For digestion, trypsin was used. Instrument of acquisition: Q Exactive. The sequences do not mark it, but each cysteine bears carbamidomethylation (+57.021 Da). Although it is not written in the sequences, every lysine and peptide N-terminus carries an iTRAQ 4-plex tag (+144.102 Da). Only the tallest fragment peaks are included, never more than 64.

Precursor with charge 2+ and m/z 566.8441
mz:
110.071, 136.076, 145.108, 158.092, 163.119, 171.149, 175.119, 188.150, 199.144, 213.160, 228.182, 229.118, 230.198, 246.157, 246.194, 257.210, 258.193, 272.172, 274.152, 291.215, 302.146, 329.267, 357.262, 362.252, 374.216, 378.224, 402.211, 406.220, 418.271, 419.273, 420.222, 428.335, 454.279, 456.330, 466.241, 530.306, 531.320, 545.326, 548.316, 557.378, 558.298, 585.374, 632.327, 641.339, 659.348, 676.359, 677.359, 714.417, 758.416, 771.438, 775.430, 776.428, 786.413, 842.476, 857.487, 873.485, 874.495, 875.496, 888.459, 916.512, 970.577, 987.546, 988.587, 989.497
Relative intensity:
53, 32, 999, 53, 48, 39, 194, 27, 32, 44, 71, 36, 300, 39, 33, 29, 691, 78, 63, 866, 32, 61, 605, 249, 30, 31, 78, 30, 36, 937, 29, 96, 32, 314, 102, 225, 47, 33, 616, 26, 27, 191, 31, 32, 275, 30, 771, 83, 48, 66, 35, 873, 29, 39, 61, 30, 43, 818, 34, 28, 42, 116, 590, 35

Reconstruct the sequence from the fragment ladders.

Neutral mass 1131.674 Da (precursor m/z 566.8441, 2+).

y ladder as read from the C-terminus, with water plus a proton (19.018) as the base:
y1 291.215: +272.197 = K(+144.10)
y2 362.252: +71.037 = A
y3 419.273: +57.021 = G
y4 548.316: +129.043 = E
y5 677.359: +129.043 = E
y6 776.428: +99.069 = V
y7 875.496: +99.068 = V
Subtracting the last y ion from MH+: 257.18 = L/I with the terminal +144.10

Here is the b series, read from the N-terminus and starting from a proton (1.007):
b1 258.193: +257.186 = L/I with the terminal +144.10
b2 357.262: +99.069 = V
b3 456.330: +99.068 = V
b4 585.374: +129.044 = E
b5 714.417: +129.043 = E
b6 771.438: +57.021 = G
b7 842.476: +71.038 = A
Taking water and the last b ion from MH+ leaves 272.19 = K(+144.10)

IVVEEGAK, calculated mass 1131.674 Da, is the peptide that was matched. The masses do not tell L from I, so that choice is not read from the ladders.

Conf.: very high
Matched peaks: 145.108 cleaved tag, 171.149 internal-VV-28, 199.144 internal-VV, 229.118 internal-VE, 230.198 a1, 258.193 b1, 291.215 y1, 329.267 a2, 357.262 b2, 362.252 y2, 419.273 y3, 428.335 a3, 456.330 b3, 530.306 y4-18, 548.316 y4, 557.378 a4, 585.374 b4, 659.348 y5-18, 677.359 y5, 714.417 b5, 758.416 y6-18, 771.438 b6, 776.428 y6, 842.476 b7, 857.487 y7-18, 875.496 y7